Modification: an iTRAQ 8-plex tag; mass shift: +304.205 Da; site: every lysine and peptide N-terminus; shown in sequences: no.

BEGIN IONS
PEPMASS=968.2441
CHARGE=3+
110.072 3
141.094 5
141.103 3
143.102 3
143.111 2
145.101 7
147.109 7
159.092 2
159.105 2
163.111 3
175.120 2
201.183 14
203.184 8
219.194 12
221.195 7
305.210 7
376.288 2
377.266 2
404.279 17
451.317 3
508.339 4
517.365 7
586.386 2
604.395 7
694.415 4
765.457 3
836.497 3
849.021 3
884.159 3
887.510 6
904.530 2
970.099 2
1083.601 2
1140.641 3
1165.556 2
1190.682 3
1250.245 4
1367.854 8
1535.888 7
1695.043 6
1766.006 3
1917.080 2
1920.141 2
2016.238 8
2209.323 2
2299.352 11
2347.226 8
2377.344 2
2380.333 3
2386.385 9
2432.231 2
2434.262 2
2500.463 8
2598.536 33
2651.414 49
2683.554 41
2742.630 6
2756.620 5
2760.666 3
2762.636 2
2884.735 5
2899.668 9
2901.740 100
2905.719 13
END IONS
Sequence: VLSPADKTN(+0.98)VKAAWGK - 0.98
Chemical formula: C104[13C]28H220N32[15N]4O35
Precursor mass error: -8.9 ppm
Explained intensity: 22%
Backbone bonds with an ion: 10 of 15
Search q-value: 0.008
From protein: Hemoglobin subunit alpha (HBA1, P69905)
Protein's organism: Homo sapiens
Precursor neutral mass: 2901.710 Da
Residues the ladder does not order: P4-D6, K7-N9, V10-K11
What each peak is: 451.32 (y1+) | 508.34 (y2+) | 694.42 (y3+) | 765.46 (y4+) | 836.50 (y5+) | 1367.85 (y7+) | 2016.24 (y10+) | 2299.35 (y13+) | 2386.39 (y14+) | 1250.25 (y15++) | 404.28 (b1+) | 517.37 (b2+) | 604.40 (b3+) | 887.51 (b6+) | 1535.89 (b9+) | 2209.32 (b13+) | 586.39 (b3-H2O+) | 376.29 (a1+) | 159.09 (Imm-W) | 305.21 (whole tag)

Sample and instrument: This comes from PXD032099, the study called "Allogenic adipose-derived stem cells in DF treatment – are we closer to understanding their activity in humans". The sample was prepared from Homo sapiens. The sample: material: wound scraping; clinical group: neuropathic diabetic foot ulcer. Digested with trypsin. MS used: Q Exactive. Note that fragments of known charge are reported as if singly charged.